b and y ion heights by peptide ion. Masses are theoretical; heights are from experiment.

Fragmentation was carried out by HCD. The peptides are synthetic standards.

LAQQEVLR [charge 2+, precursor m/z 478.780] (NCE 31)
175.119 424 y1
185.128 849 b2
288.203 375 y2
313.187 153 b3
386.719 295 y6++
387.271 206 y3
516.314 485 y4
644.373 999 y5
669.357 77 b6
772.431 918 y6
843.468 619 y7

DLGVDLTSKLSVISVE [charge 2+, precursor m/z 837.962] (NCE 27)
148.060 684 y1
229.118 424 b2
247.129 999 y2
286.140 933 b3
334.161 762 y3
385.208 581 b4
447.245 520 y4
465.251 47 b9++
500.235 259 b5
521.793 61 b10++
546.313 62 y5
565.309 284 b11++
613.319 436 b6
614.843 199 b12++
633.345 41 y6
671.385 200 b13++
714.367 322 b7
714.901 368 b14++
746.429 72 y7
801.399 132 b8
874.524 86 y8
929.494 151 b9
961.556 225 y9
1042.578 303 b10
1062.604 323 y10
1129.610 461 b11
1175.688 108 y11
1228.678 641 b12
1290.715 349 y12
1341.762 447 b13
1428.794 116 b14
1446.805 34 y14

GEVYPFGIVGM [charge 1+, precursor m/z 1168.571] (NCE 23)
286.140 22 b3
449.203 27 b4
476.254 12 y5
546.256 22 b5
693.324 99 b6
720.375 999 y7
750.346 101 b7
863.430 650 b8
883.438 209 y8
962.498 731 b9
982.507 40 y9
1019.520 182 b10

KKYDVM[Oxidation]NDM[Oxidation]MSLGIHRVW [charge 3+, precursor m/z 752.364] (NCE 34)
129.102 999 b2++
205.097 290 y1
257.197 117 b2
299.166 182 y4++
384.219 80 y6++
420.261 52 b3
440.761 37 y7++
460.267 220 y3
505.734 131 b8++
579.252 73 b9++
597.326 514 y4
634.356 85 b5
710.410 149 y5
767.431 901 y6
880.515 334 y7
967.547 441 y8
1098.588 186 y9

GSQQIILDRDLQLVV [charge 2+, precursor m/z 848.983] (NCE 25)
118.086 4 y1
145.061 6 b2
217.155 128 y2
273.119 24 b3
330.239 59 y3
401.178 111 b4
458.297 33 y4
514.262 162 b5
563.796 41 b10++
571.381 3 y5
620.338 93 b11++
627.346 101 b6
684.367 999 b12++
740.430 54 b7
740.910 868 b13++
776.956 33 y13++
790.444 235 b14++
842.509 24 y7
855.457 31 b8
957.536 66 y8
1011.558 30 b9
1070.620 95 y9
1126.585 40 b10
1183.704 145 y10
1239.669 108 b11
1296.789 38 y11
1367.728 161 b12
1424.847 12 y12
1480.812 89 b13

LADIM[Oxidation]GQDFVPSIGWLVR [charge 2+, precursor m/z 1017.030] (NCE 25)
175.119 56 y1
274.187 33 y2
300.155 100 b3
387.271 75 y3
560.275 101 b5
630.372 164 y5
745.355 58 b7
860.382 49 b8
927.541 999 y8
1007.450 66 b9
1026.609 103 y9
1106.519 231 b10
1173.678 90 y10
1288.705 73 y11
1473.785 110 y13

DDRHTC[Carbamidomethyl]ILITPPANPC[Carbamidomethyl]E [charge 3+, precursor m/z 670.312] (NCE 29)
148.060 518 y1
308.091 252 y2
393.153 144 b6++
405.144 999 y3
449.695 292 b7++
506.237 559 b8++
562.779 149 b9++
613.303 142 b10++
661.830 202 b11++
710.356 62 b12++
784.329 238 y7
802.896 138 b14++
1011.468 133 b8
1124.552 207 b9
1225.599 301 b10

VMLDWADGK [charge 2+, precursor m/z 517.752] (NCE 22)
147.113 11 y1
204.134 38 y2
231.116 445 b2
319.161 8 y3
344.200 39 b3
390.198 32 y4
402.698 51 y7++
459.227 25 b4
468.218 71 y8++
576.278 73 y5
691.305 243 y6
804.389 999 y7
831.371 11 b7
888.392 8 b8
935.429 180 y8

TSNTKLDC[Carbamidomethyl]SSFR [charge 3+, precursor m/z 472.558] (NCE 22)
175.119 5 y1
189.087 198 b2
205.113 3 y3++
248.629 5 y4++
303.130 7 b3
322.187 11 y2
323.182 4 b6++
328.645 17 y5++
380.695 17 b7++
386.158 11 y6++
404.178 11 b4
409.219 41 y3
442.700 8 y7++
460.711 8 b8++
496.251 73 y4
504.227 4 b9++
506.748 63 y8++
532.273 5 b5
557.271 169 y9++
614.293 999 y10++
645.357 4 b6
656.282 46 y5
657.809 448 y11++
760.384 9 b7
771.309 33 y6
884.393 37 y7
920.414 2 b8
1012.488 8 y8

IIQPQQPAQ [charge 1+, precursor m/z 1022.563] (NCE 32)
147.076 182 y1
218.114 224 y2
227.175 130 b2
315.166 835 y3
355.234 376 b3
443.225 329 y4
452.287 45 b4
571.283 39 y5
580.345 189 b5
668.336 999 y6
708.404 246 b6
796.395 60 y7
805.457 18 b7
876.494 24 b8